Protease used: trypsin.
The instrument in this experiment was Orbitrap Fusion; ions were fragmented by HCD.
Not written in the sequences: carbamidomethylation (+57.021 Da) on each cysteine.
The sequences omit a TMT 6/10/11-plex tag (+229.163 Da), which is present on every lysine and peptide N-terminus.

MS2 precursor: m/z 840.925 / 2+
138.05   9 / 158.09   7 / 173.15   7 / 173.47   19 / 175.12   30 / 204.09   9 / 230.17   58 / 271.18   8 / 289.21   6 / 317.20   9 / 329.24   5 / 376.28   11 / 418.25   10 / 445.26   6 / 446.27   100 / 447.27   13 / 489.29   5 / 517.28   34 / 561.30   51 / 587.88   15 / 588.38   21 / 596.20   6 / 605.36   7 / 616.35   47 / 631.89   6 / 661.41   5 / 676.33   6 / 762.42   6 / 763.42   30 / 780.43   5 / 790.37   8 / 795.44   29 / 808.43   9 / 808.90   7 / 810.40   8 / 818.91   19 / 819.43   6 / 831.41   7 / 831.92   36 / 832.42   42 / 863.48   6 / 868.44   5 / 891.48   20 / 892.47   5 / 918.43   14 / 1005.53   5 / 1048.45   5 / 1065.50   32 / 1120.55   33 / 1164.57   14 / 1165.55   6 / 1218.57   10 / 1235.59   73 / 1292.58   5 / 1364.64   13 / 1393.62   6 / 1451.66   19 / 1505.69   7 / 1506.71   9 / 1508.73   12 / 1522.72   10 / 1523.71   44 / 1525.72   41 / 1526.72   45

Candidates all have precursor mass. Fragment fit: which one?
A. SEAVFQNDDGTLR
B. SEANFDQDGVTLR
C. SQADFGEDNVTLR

A fits best. Ion matches (b and y): 19 for A, 9 for B and 8 for C.

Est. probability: 99%
Peak annotations: 158.09 [y1-NH3], 175.12 [y1], 230.17 [cleaved tag], 271.18 [y2-NH3], 289.21 [a1], 317.20 [b1], 418.25 [a2], 446.27 [y4], 489.29 [a3], 517.28 [b3], 561.30 [y5], 616.35 [b4], 676.33 [y6], 763.42 [b5], 790.37 [y7], 831.92 [parent-H2O++], 832.42 [parent-NH3++], 863.48 [a6], 891.48 [b6], 918.43 [y8], 1005.53 [b7], 1065.50 [y9], 1120.55 [b8], 1164.57 [y10], 1218.57 [y11-NH3], 1235.59 [b9], 1292.58 [b10], 1364.64 [y12], 1506.71 [b12]